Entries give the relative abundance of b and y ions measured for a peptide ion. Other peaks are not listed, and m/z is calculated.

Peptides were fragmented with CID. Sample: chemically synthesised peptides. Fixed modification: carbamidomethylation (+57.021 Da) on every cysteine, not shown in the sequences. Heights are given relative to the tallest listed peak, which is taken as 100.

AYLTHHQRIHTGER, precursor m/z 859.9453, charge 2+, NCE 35
304.162 0.6 y2; 361.183 2.0 y3; 449.239 1.0 b4; 462.231 4.9 y4; 504.262 0.7 b8 2+;
567.300 2.6 y9 2+; 586.298 4.3 b5; 599.290 11.8 y5; 629.334 6.7 b10 2+; 635.829 6.6 y10 2+;
679.857 0.8 b11 2+; 686.353 2.0 y11 2+; 708.368 0.6 b12 2+; 712.374 13.5 y6; 723.357 8.3 b6;
742.895 6.4 y12 2+; 772.889 10.0 b13 2+; 824.427 1.9 y13 2+; 851.416 100.0 b7; 868.475 0.9 y7;
996.533 1.8 y8; 1007.517 10.2 b8; 1120.601 4.9 b9; 1133.592 3.0 y9; 1257.660 3.6 b10;
1270.651 0.4 y10; 1358.708 0.3 b11; 1371.699 0.8 y11; 1484.783 0.5 y12; 1544.772 18.0 b13

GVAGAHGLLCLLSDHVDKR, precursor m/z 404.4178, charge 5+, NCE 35
140.085 0.6 y3 3+; 152.111 0.2 y2 2+; 157.097 20.2 b2; 173.108 2.4 y4 3+; 175.119 4.1 y1;
228.134 3.2 b3; 247.130 1.4 b6 2+; 257.137 2.3 y6 3+; 259.158 4.2 y4 2+; 285.156 10.7 b4;
286.147 3.4 y7 3+; 303.214 5.2 y2; 323.842 7.9 y8 3+; 327.688 5.9 y5 2+; 332.182 2.7 b8 2+;
356.193 3.1 b5; 361.537 7.9 y9 3+; 385.201 4.7 y6 2+; 388.724 11.2 b9 2+; 414.880 5.5 y10 3+;
418.241 1.1 y3; 428.717 100.0 y7 2+; 452.575 6.8 y11 3+; 468.740 34.3 b10 2+; 485.259 66.0 y8 2+;
493.252 3.9 b6; 501.258 3.3 b15 3+; 509.277 1.8 y13 3+; 517.309 1.2 y4; 525.282 32.4 b11 2+;
534.280 1.6 b16 3+; 541.801 28.3 y9 2+; 550.273 5.8 b7; 554.963 1.8 y14 3+; 572.623 0.4 b17 3+;
597.649 0.8 y16 3+; 615.321 0.4 b18 3+; 621.328 0.6 y17 3+; 621.817 5.2 y10 2+; 625.340 0.5 b13 2+;
654.351 0.8 y18 3+; 654.368 0.8 y5; 663.357 1.3 b8; 678.359 0.2 y11 2+; 682.853 0.5 b14 2+;
751.383 0.1 b15 2+; 776.441 0.6 b9; 867.459 0.1 y15 2+; 922.478 0.2 b18 2+; 936.472 1.1 b10

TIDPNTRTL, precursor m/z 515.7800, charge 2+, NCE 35
215.139 26.6 b2; 233.150 1.3 y2; 302.674 0.3 y5 2+; 330.166 27.7 b3; 351.201 6.4 y6 2+;
389.251 1.8 y3; 399.709 5.0 b7 2+; 408.714 33.1 y7 2+; 427.219 0.5 b4; 450.233 6.0 b8 2+;
465.256 1.6 y8 2+; 490.298 1.3 y4; 541.262 0.4 b5; 604.341 1.6 y5; 642.309 0.9 b6;
701.394 52.5 y6; 798.410 3.9 b7; 816.421 100.0 y7; 899.458 1.0 b8; 929.505 0.2 y8

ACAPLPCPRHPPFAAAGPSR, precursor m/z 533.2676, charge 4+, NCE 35
175.119 1.0 y1; 180.106 0.5 y3 2+; 232.075 9.6 b2; 244.135 1.0 y5 2+; 262.151 0.7 y2;
279.653 4.7 y6 2+; 303.112 7.0 b3; 315.172 0.3 y7 2+; 359.204 2.8 y3; 400.165 0.5 b4;
416.225 4.5 y4; 419.871 2.4 b11 3+; 421.895 1.3 y12 3+; 437.233 0.9 y9 2+; 452.222 1.5 b12 3+;
454.246 0.9 y13 3+; 485.759 12.8 y10 2+; 487.262 5.3 y5; 501.245 9.8 b13 3+; 507.590 2.1 y14 3+;
512.247 4.4 b9 2+; 513.249 2.6 b5; 524.924 13.8 b14 3+; 539.940 2.2 y15 3+; 548.603 1.7 b15 3+;
554.288 0.3 y11 2+; 558.299 2.2 y6; 572.282 4.0 b16 3+; 577.635 2.9 y16 3+; 580.776 6.9 b10 2+;
609.986 92.2 y17 3+; 610.302 92.2 b6; 629.303 2.4 b11 2+; 629.337 2.4 y7; 632.339 1.1 y12 2+;
633.665 100.0 y18 3+; 652.650 0.8 b19 3+; 677.829 4.6 b12 2+; 680.865 3.4 y13 2+; 687.009 3.4 y19 3+;
751.363 1.7 b13 2+; 760.881 0.1 y14 2+; 776.405 0.4 y8; 809.407 5.7 y15 2+; 822.400 1.6 b15 2+;
865.949 0.3 y16 2+; 867.385 1.1 b8; 873.458 0.6 y9; 886.430 0.2 b17 2+; 970.510 0.2 y10;
978.472 0.1 b19 2+; 1023.486 0.1 b9

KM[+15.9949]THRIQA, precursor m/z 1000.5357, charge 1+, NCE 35
331.198 0.3 y3; 377.185 1.5 b3; 487.299 0.1 y4; 514.244 1.0 b4; 624.358 1.2 y5;
670.345 5.7 b5; 725.405 2.4 y6; 783.429 26.5 b6; 872.441 1.5 y7; 911.488 100.0 b7

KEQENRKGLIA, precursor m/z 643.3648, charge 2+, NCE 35
203.139 0.7 y2; 315.148 1.4 b5 2+; 316.223 1.0 y3; 457.246 6.2 b7 2+; 485.757 1.9 b8 2+;
501.340 4.6 y5; 514.796 3.7 y9 2+; 515.246 6.1 b4; 542.299 30.1 b9 2+; 579.317 32.8 y10 2+;
598.841 100.0 b10 2+; 629.289 0.9 b5; 657.441 4.7 y6; 771.484 11.9 y7; 785.390 4.0 b6;
900.526 4.1 y8; 913.485 4.1 b7; 970.506 0.6 b8; 1028.585 7.5 y9; 1083.591 2.8 b9;
1157.627 4.7 y10

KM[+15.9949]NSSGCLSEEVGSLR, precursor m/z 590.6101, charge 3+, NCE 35
175.119 4.3 y1; 188.121 0.5 y3 2+; 239.110 1.3 b4 2+; 266.166 0.7 y5 2+; 276.138 2.5 b2;
282.626 1.0 b5 2+; 288.203 7.8 y2; 311.137 2.3 b6 2+; 375.235 23.0 y3; 390.181 6.3 b3;
391.152 4.8 b7 2+; 395.209 4.0 y7 2+; 432.257 87.4 y4; 438.725 22.3 y8 2+; 447.694 9.6 b8 2+;
477.213 11.6 b4; 491.210 16.2 b9 2+; 495.267 11.6 y9 2+; 531.325 40.2 y5; 555.731 26.8 b10 2+;
564.245 21.0 b5; 575.282 26.9 y10 2+; 603.793 3.3 y11 2+; 620.253 44.7 b11 2+; 647.309 9.4 y12 2+;
660.367 38.4 y6; 669.787 100.0 b12 2+; 690.825 8.9 y13 2+; 698.298 36.9 b13 2+; 741.814 16.3 b14 2+;
747.846 12.5 y14 2+; 781.297 12.6 b7; 789.410 21.6 y7; 798.356 10.6 b15 2+; 821.364 8.2 y15 2+;
876.442 17.7 y8; 894.381 13.3 b8; 981.413 5.3 b9; 989.526 1.7 y9; 1110.455 2.1 b10;
1206.578 0.1 y11; 1239.498 0.3 b11

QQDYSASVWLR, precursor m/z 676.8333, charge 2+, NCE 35
257.124 3.2 b2; 288.203 17.0 y2; 366.214 1.5 y6 2+; 372.151 1.4 b3; 474.282 100.0 y3;
491.261 7.1 y8 2+; 535.215 2.8 b4; 548.775 2.6 y9 2+; 573.351 26.0 y4; 612.804 4.4 y10 2+;
622.247 3.2 b5; 660.383 58.3 y5; 693.284 1.4 b6; 731.420 50.9 y6; 780.316 1.3 b7;
818.452 82.6 y7; 879.384 3.5 b8; 981.515 14.4 y8; 1065.464 1.2 b9; 1096.542 21.5 y9;
1178.548 1.8 b10; 1224.601 0.5 y10

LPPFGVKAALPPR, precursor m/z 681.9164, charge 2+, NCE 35
211.144 5.4 b2; 272.172 2.1 y2; 308.197 1.0 b3; 312.695 1.8 y6 2+; 369.224 18.6 y3;
370.229 2.0 b7 2+; 426.277 1.3 y8 2+; 441.266 2.6 b9 2+; 455.265 4.0 b4; 482.309 5.3 y4;
512.287 2.6 b5; 528.322 3.3 y10 2+; 553.346 11.3 y5; 576.848 37.4 y11 2+; 611.355 12.3 b6;
624.383 15.8 y6; 625.374 100.0 y12 2+; 739.450 7.0 b7; 752.478 10.6 y7; 810.487 2.6 b8;
851.546 7.2 y8; 881.524 4.9 b9; 908.568 6.4 y9; 994.608 17.5 b10; 1055.636 5.3 y10;
1091.661 1.7 b11; 1152.689 32.3 y11; 1188.714 2.1 b12; 1249.742 0.3 y12

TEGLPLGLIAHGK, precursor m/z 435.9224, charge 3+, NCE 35
147.113 0.1 y1; 171.100 0.3 y3 2+; 204.134 1.4 y2; 206.619 0.1 y4 2+; 231.098 11.0 b2;
263.161 0.8 y5 2+; 288.119 0.9 b3; 319.703 1.0 y6 2+; 341.193 0.9 y3; 348.214 2.0 y7 2+;
401.203 1.7 b4; 412.230 4.2 y4; 453.282 22.0 y9 2+; 498.256 0.8 b5; 509.824 2.2 y10 2+;
525.314 3.7 y5; 538.335 100.0 y11 2+; 551.816 0.5 b11 2+; 580.327 0.2 b12 2+; 602.856 5.8 y12 2+;
611.340 0.4 b6; 638.398 0.5 y6; 668.361 1.8 b7; 695.420 2.5 y7; 781.445 1.2 b8;
808.504 0.2 y8; 894.529 0.1 b9; 905.557 0.7 y9; 965.567 0.1 b10

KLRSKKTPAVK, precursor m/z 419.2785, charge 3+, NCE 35
121.597 0.1 b2 2+; 147.113 12.2 y1; 207.639 1.4 y4 2+; 242.186 0.7 b2; 243.163 2.3 b4 2+;
246.181 0.8 y2; 258.163 1.4 y5 2+; 307.211 4.8 b5 2+; 317.218 1.8 y3; 322.211 5.7 y6 2+;
371.258 17.9 b6 2+; 386.258 2.7 y7 2+; 398.287 3.3 b3; 429.774 2.3 y8 2+; 485.319 1.6 b4;
505.827 7.0 b9 2+; 507.825 4.9 y9 2+; 515.319 18.4 y5; 555.361 100.0 b10 2+; 564.367 45.0 y10 2+;
613.414 11.1 b5; 643.414 3.6 y6; 741.509 0.7 b6

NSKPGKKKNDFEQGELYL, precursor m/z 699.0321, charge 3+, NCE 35
202.082 0.1 b2; 295.165 10.3 y2; 330.177 0.8 b3; 370.724 0.3 b7 2+; 408.249 1.0 y3;
427.230 0.4 b4; 434.772 1.0 b8 2+; 484.251 0.1 b5; 491.793 0.6 b9 2+; 537.292 0.6 y4;
549.307 4.5 b10 2+; 594.313 0.8 y5; 612.346 2.4 b6; 622.841 2.3 b11 2+; 678.328 4.0 y11 2+;
687.362 14.5 b12 2+; 722.372 1.1 y6; 740.441 0.4 b7; 742.375 1.5 y12 2+; 751.392 7.7 b13 2+;
779.902 2.6 b14 2+; 806.422 0.4 y13 2+; 834.933 0.5 y14 2+; 844.424 23.8 b15 2+; 851.415 0.8 y7;
868.536 0.7 b8; 883.460 17.1 y15 2+; 900.966 100.0 b16 2+; 947.507 2.7 y16 2+; 982.497 43.4 b17 2+;
982.579 43.4 b9; 991.023 0.3 y17 2+; 998.483 1.5 y8; 1097.606 0.3 b10; 1113.510 0.1 y9;
1227.553 0.2 y10; 1244.675 0.1 b11; 1355.648 0.1 y11; 1373.717 0.1 b12; 1483.743 0.1 y12;
1501.776 0.1 b13